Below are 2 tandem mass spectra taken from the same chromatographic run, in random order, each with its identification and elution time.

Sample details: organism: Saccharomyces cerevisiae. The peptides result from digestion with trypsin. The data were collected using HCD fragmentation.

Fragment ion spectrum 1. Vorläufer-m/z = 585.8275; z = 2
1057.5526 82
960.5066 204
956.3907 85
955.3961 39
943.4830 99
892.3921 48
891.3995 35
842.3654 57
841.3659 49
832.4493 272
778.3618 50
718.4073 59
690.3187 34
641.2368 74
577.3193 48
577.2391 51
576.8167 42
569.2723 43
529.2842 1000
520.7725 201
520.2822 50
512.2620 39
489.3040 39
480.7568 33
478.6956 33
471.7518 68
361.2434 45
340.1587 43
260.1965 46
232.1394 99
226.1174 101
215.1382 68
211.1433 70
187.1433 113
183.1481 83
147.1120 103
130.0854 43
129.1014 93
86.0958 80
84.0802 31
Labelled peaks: 147.1120 -> y1; 260.1965 -> y2; 361.2434 -> y3; 489.3040 -> y4; 718.4073 -> y6; 832.4493 -> y7; 960.5066 -> y8; 480.7568 -> y8++; 1057.5526 -> y9; 529.2842 -> y9++; 211.1433 -> b2; 129.1014 -> y1-H2O; 130.0854 -> y1-NH3; 943.4830 -> y8-NH3; 471.7518 -> y8-H2O++; 520.2822 -> y9-H2O++; 520.7725 -> y9-NH3++; 183.1481 -> a2; 576.8167 -> precursor-H2O++; 187.1433 -> internal TL-CO; 215.1382 -> internal TL; 226.1174 -> internal PQ; 340.1587 -> internal PQN; 84.0802 -> imm K-NH3; 86.0958 -> imm L/I; 577.3193 -> precursor-H2O++ 13C
Peptide call: LPQNTQQTLK, probability 99%
RT: 51.9 min

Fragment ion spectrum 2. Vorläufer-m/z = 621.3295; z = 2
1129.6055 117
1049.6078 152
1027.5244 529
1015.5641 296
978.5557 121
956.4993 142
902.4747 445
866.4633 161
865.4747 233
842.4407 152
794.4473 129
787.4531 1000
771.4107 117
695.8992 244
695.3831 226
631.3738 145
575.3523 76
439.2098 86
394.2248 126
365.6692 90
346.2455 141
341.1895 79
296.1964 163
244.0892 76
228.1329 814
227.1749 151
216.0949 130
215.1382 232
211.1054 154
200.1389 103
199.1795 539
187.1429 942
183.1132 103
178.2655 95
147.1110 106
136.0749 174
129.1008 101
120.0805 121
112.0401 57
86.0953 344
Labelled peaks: 147.1110 -> y1; 771.4107 -> y6; 842.4407 -> y7; 956.4993 -> y8; 1027.5244 -> y9; 215.1382 -> b2; 129.1008 -> y1-H2O; 187.1429 -> a2; 86.0953 -> imm L/I; 120.0805 -> imm F
Peptide call: TIANATQFFTK, probability 99%
RT: 84.4 min